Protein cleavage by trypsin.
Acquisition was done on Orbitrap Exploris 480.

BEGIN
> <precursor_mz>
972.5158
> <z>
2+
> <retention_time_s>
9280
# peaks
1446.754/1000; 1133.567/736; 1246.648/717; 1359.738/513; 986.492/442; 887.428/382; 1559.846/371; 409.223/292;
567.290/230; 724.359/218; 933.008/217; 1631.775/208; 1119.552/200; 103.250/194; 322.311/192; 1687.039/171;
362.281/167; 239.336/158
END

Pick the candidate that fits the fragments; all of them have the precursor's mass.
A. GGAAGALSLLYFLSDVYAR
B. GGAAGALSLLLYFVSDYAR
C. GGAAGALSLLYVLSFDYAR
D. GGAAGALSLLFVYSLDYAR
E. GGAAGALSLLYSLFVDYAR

Candidate D. In terms of matched b and y ions, the counts are 7 for A, 7 for B, 7 for C, 10 for D and 7 for E.

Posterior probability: 0.99
What each peak is:
y3	409.223
y6	724.359
y7	887.428
y8	986.492
y9	1133.567
y9(2+)	567.290
y10	1246.648
y11	1359.738
y12	1446.754
y13	1559.846